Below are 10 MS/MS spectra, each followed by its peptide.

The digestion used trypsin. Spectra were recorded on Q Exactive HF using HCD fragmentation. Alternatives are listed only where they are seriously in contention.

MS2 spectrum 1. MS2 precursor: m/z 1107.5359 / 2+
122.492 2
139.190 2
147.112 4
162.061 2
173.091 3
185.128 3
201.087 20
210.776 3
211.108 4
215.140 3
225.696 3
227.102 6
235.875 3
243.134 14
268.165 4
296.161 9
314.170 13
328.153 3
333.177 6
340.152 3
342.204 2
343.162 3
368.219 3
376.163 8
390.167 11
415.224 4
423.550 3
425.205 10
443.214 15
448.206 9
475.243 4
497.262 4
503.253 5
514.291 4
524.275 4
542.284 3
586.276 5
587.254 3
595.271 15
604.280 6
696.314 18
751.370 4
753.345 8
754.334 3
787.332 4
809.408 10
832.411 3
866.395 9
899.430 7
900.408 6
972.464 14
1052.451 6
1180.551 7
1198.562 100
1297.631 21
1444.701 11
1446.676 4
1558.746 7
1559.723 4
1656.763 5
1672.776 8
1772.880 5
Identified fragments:
147.112: y1 +K
333.177: y3 +AD
448.206: y4 +D
595.271: y5 +F
696.314: y6 +T
809.408: y7 +L
972.464: y8 +Y
1198.562: y10 +PE
1297.631: y11 +V
1444.701: y12 +F
1558.746: y13 +N
1672.776: y14 +N
201.087: b2 +EA
314.170: b3 +I
443.214: b4 +E
542.284: b5 +V
1180.551: y10-H2O
296.161: b3-H2O
425.205: b4-H2O
524.275: b5-H2O
753.345: b7-NH3
899.430: b8-H2O
900.408: b8-NH3
173.091: a2
185.128: internal-AI
215.140: internal-LT
227.102: internal-PE
243.134: internal-IE
342.204: internal-IEV
343.162: internal-EVN
376.163: internal-NNF
390.167: internal-PEY
503.253: internal-PEYL
751.370: internal-PEYLTF
Candidate sequences:
1. EAIEVNNFVPEYLTFDADK [99%]
Modifications: none
Molecular formula: C101H148N22O34
Precursor mass error: +2.0 ppm
Cleavages seen: 15 of 18
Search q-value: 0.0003
Order taken from the database: E1-A2, P10-E11, A17-D18

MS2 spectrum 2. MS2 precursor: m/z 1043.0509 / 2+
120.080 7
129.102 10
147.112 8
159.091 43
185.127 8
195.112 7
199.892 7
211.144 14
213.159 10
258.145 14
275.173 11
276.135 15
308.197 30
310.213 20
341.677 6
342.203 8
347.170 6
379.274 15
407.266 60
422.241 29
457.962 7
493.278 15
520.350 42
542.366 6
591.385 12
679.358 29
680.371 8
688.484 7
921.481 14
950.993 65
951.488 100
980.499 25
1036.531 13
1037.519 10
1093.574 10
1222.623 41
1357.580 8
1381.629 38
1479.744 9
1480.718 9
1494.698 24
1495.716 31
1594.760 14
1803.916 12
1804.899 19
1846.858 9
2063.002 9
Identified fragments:
147.112: y1 +K
275.173: y2 +Q
422.241: y3 +F
493.278: y4 +A
679.358: y5 +W
921.481: y7 +LE
1381.629: y11
1494.698: y12 +I
1803.916: y15 +PLV
950.993: y16++ +P
185.127: b2 +IA
591.385: b6
129.102: y1-H2O
258.145: y2-NH3
308.197: internal-PPL
310.213: internal-PLV
347.170: internal-AFQ
407.266: internal-PPLV
520.350: internal-PPLVI
120.080: imm(F)
159.091: imm(W)
951.488: y16++ isotope
Candidate sequences:
1. IAPPLVISEEDLEWAFQK [99%]
Modifications: none
Molecular formula: C98H149N21O29
Precursor mass error: +2.0 ppm
Cleavages seen: 10 of 17
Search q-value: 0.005
Order taken from the database: I1-A2, P4-V6, S8-D11, L12-E13

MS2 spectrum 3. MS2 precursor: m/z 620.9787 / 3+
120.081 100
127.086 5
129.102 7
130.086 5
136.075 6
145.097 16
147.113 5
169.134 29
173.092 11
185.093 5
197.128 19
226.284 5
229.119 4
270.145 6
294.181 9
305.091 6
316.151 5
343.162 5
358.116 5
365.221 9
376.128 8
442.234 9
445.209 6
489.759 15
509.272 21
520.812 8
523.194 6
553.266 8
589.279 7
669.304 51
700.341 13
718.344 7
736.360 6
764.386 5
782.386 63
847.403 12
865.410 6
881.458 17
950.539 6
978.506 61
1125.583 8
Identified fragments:
147.113: y1 +K
294.181: y2 +F
365.221: y3 +A
509.272: y5 +GS
669.304: y6 +C[Carbamidomethyl]
782.386: y7 +I
881.458: y8 +V
978.506: y9 +P
489.759: y9++
1125.583: y10 +F
173.092: b2 +AT
589.279: b6
736.360: b7 +F
129.102: y1-H2O
130.086: y1-NH3
764.386: y7-H2O
343.162: b4-H2O
442.234: b5-H2O
718.344: b7-H2O
865.410: b8-H2O
145.097: a2
169.134: internal-PV-CO
197.128: internal-PV
229.119: internal-VE
305.091: internal-C[Carbamidomethyl]GS
316.151: internal-SVE
376.128: internal-C[Carbamidomethyl]GSA
120.081: imm(F)
Candidate sequences:
1. ATTSVEFFPVIC[Carbamidomethyl]GSAFK [99%]
Modifications: carbamidomethylation on C12
Molecular formula: C86H129N19O25S
Precursor mass error: +0.8 ppm
Cleavages seen: 11 of 16
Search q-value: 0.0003
Order taken from the database: A1-T2, T3-E6, G13-S14

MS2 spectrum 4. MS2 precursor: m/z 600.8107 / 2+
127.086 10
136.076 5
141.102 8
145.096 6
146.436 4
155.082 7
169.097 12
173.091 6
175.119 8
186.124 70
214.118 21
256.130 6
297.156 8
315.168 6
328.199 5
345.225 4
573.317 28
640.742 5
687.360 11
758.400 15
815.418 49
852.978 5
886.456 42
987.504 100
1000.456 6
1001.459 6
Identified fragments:
175.119: y1 +R
345.225: y3 +GL
573.317: y5 +PM
687.360: y6 +N
758.400: y7 +A
815.418: y8 +G
886.456: y9 +A
987.504: y10 +T
214.118: b2 +NV
315.168: b3 +T
328.199: y3-NH3
297.156: b3-H2O
186.124: a2
145.096: internal-TA-CO
155.082: internal-TA-H2O
173.091: internal-TA
Candidate sequences:
1. NVTAGANPMGLR [99%]
Modifications: none
Molecular formula: C49H85N17O16S
Precursor mass error: -1.0 ppm
Cleavages seen: 8 of 11
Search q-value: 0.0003
Order taken from the database: N1-V2, P8-M9, G10-L11

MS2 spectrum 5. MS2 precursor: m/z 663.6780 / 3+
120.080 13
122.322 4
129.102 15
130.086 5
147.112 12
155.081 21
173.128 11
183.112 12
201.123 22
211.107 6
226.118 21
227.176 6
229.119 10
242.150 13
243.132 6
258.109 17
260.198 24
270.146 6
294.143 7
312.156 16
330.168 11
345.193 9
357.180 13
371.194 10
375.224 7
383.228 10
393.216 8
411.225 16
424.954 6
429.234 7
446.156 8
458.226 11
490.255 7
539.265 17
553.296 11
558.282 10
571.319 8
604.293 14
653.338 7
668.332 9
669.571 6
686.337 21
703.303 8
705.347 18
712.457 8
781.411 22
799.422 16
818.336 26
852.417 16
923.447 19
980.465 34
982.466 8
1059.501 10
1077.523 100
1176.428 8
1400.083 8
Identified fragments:
147.112: y1 +K
260.198: y2 +L
375.224: y3 +D
490.255: y4 +D
604.293: y5 +N
705.347: y6 +T
852.417: y7 +F
923.447: y8 +A
980.465: y9 +G
1077.523: y10 +P
539.265: y10++
229.119: b2 +EV
330.168: b3 +T
429.234: b4 +V
558.282: b5 +E
686.337: b6 +Q
799.422: b7 +L
129.102: y1-H2O
130.086: y1-NH3
1059.501: y10-H2O
211.107: b2-H2O
312.156: b3-H2O
411.225: b4-H2O
668.332: b6-H2O
781.411: b7-H2O
201.123: a2
155.081: internal-PG
226.118: internal-PGA
227.176: internal-LL
242.150: internal-QL
258.109: internal-EQ
357.180: internal-VEQ
371.194: internal-EQL
446.156: internal-TNDD
458.226: internal-TVEQ
120.080: imm(F)
Candidate sequences:
1. EVTVEQLLPGAFTNDDLK [99%]
Modifications: none
Molecular formula: C88H141N21O31
Precursor mass error: +1.0 ppm
Cleavages seen: 16 of 17
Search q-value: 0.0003
Order taken from the database: E1-V2

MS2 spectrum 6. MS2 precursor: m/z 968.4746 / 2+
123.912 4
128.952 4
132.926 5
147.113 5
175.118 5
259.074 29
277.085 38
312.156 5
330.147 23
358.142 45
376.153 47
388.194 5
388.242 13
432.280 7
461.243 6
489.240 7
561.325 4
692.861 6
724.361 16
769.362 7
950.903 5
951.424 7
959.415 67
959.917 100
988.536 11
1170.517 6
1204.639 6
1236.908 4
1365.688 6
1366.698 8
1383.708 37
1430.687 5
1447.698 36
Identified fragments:
147.113: y1 +K
432.280: y4 +TAI
561.325: y5 +E
988.536: y10
1447.698: y14
724.361: y14++
277.085: b2 +EM[Oxidation]
376.153: b3 +V
489.240: b4 +L
1383.708: y14-CH4SO
1430.687: y14-NH3
259.074: b2-H2O
312.156: b3-CH4SO
358.142: b3-H2O
461.243: a4
Candidate sequences:
1. EM[Oxidation]VLPM[Oxidation]NTGAEAVETAIK [90%]
Modifications: oxidation on M2 and oxidation on M6
Molecular formula: C81H138N20O30S2
Precursor mass error: +0.9 ppm
Cleavages seen: 7 of 17
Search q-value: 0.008
Order taken from the database: E1-M2, P5-T8, G9-V13, T15-I17

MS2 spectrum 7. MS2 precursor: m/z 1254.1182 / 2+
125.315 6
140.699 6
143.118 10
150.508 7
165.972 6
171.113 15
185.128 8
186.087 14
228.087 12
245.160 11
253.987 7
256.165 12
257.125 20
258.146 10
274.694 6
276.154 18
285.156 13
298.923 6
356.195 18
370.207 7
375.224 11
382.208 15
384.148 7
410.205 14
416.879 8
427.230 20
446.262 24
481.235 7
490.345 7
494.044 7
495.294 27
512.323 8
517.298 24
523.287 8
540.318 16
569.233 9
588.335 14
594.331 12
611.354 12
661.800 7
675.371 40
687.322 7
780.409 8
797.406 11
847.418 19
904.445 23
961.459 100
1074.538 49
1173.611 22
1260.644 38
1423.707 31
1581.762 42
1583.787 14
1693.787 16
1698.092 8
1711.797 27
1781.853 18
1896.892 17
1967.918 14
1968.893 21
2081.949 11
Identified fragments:
276.154: y2 +EK
375.224: y3 +V
446.262: y4 +A
517.298: y5 +A
588.335: y6 +A
675.371: y7 +S
847.418: y9 +GD
904.445: y10 +G
961.459: y11 +G
1074.538: y12 +I
1173.611: y13 +V
1260.644: y14 +S
1423.707: y15 +Y
1581.762: y17 +GT
1781.853: y19 +AE
1896.892: y20 +D
1967.918: y21 +A
171.113: b2 +AV
356.195: b4 +GQ
427.230: b5 +A
540.318: b6 +L
611.354: b7 +A
797.406: b9 +DA
258.146: y2-H2O
1693.787: y18-NH3
410.205: b5-NH3
523.287: b6-NH3
594.331: b7-NH3
143.118: a2
512.323: a6
185.128: internal-AL
186.087: internal-GQ
256.165: internal-ALA
257.125: internal-GQA
285.156: internal-VGQ
370.207: internal-GQAL
Candidate sequences:
1. AVGQALADAEGTYSVIGGGDSAAAVEK [99%]
Modifications: none
Molecular formula: C106H171N29O41
Precursor mass error: +1.2 ppm
Cleavages seen: 21 of 26
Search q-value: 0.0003
Order taken from the database: A1-V2, G3-Q4, G11-T12, G19-D20, E26-K27

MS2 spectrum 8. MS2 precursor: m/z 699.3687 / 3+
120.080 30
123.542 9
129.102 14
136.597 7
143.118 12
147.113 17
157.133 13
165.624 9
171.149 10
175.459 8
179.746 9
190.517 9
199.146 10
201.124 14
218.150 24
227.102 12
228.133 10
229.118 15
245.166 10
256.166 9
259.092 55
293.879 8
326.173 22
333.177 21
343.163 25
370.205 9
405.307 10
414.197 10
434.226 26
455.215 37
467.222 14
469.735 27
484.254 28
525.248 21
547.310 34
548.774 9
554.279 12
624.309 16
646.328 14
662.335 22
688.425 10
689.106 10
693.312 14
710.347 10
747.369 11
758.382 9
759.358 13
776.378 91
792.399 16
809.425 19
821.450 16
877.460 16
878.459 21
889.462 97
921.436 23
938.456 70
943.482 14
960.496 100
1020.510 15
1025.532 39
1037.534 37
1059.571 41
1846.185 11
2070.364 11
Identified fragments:
147.113: y1 +K
218.150: y2 +A
333.177: y3 +D
434.226: y4 +T
547.310: y5 +L
662.335: y6 +D
776.378: y7 +N
889.462: y8 +I
960.496: y9 +A
1059.571: y10 +V
256.166: b3 +AAL
370.205: b4 +N
484.254: b5 +N
710.347: b7 +PE
938.456: b9 +VE
1037.534: b10 +V
129.102: y1-H2O
201.124: y2-NH3
759.358: y7-NH3
943.482: y9-NH3
467.222: b5-NH3
921.436: b9-NH3
227.102: internal-PE
228.133: internal-LN
229.118: internal-EV
326.173: internal-PEV
343.163: internal-IND
414.197: internal-AIND
455.215: internal-PEVE
554.279: internal-PEVEV
Candidate sequences:
1. AALNNPEVEVVAINDLTDAK [99%]
Modifications: none
Molecular formula: C90H150N24O33
Precursor mass error: +2.2 ppm
Cleavages seen: 15 of 19
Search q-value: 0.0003
Order taken from the database: A1-L3, P6-E7, V8-E9

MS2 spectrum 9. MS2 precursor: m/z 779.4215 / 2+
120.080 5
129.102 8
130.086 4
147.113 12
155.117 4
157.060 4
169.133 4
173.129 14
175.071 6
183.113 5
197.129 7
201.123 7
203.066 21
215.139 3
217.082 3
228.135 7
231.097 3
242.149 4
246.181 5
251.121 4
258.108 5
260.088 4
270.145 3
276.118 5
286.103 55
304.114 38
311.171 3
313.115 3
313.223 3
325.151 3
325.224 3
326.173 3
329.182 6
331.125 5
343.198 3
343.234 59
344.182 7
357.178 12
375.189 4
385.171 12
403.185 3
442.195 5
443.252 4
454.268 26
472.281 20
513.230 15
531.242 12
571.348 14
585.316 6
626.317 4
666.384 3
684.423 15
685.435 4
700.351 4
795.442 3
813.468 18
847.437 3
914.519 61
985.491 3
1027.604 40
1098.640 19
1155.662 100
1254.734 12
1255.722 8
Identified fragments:
147.113: y1 +K
246.181: y2 +V
343.234: y3 +P
472.281: y4 +E
571.348: y5 +V
684.423: y6 +L
813.468: y7 +E
914.519: y8 +T
1027.604: y9 +I
1098.640: y10 +A
1155.662: y11 +G
1254.734: y12 +V
203.066: b2 +SD
304.114: b3 +T
403.185: b4 +V
531.242: b6 +GA
129.102: y1-H2O
130.086: y1-NH3
325.224: y3-H2O
454.268: y4-H2O
286.103: b3-H2O
385.171: b4-H2O
442.195: b5-H2O
513.230: b6-H2O
626.317: b7-H2O
175.071: a2
276.118: a3
375.189: a4
169.133: internal-PV-CO
173.129: internal-TV-CO
183.113: internal-TV-H2O
197.129: internal-PV
201.123: internal-TV
215.139: internal-IT
217.082: internal-DT
228.135: internal-VGA
231.097: internal-TE
242.149: internal-GAI
326.173: internal-VEP
329.182: internal-TVGA
343.198: internal-GAIT
344.182: internal-ITE
443.252: internal-TELV
Candidate sequences:
1. SDTVGAITELVEPVK [99%]
Modifications: none
Molecular formula: C68H116N16O25
Precursor mass error: -0.8 ppm
Cleavages seen: 13 of 14
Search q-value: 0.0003
Order taken from the database: S1-D2

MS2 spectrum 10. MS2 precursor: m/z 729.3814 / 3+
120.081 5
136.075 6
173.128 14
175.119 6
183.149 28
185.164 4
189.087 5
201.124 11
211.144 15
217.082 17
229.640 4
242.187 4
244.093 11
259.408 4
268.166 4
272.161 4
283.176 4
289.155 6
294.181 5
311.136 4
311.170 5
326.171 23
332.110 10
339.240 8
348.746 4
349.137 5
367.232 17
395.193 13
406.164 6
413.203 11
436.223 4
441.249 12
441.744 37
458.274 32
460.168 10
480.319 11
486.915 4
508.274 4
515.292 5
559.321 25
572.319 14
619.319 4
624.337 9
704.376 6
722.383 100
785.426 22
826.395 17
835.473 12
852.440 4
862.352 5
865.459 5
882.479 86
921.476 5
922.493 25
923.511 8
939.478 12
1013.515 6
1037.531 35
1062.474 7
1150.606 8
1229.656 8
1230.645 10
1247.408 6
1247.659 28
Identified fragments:
175.119: y1 +R
458.274: y4 +PVS
229.640: y4++
559.321: y5 +T
722.383: y6 +Y
835.473: y7 +I
922.493: y8 +S
1037.531: y9 +D
1150.606: y10 +I
1247.659: y11 +P
624.337: y11++
217.082: b2 +SE
332.110: b3 +D
460.168: b4 +Q
826.395: b8
939.478: b9 +I
441.249: y4-NH3
704.376: y6-H2O
1229.656: y11-H2O
1230.645: y11-NH3
921.476: b9-H2O
189.087: a2
173.128: internal-SI-CO
183.149: internal-PI-CO
201.124: internal-SI
211.144: internal-PI
244.093: internal-DQ
268.166: internal-PIG
326.171: internal-PID
367.232: internal-PIGV
413.203: internal-PIDS
480.319: internal-PIGVI
136.075: imm(Y)
Candidate sequences:
1. SEDQPIGVIPIDSIYTPVSR [99%]
Modifications: none
Molecular formula: C97H156N24O33
Precursor mass error: -2.0 ppm
Cleavages seen: 13 of 19
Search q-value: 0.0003
Order taken from the database: S1-E2, P5-V8, P17-S19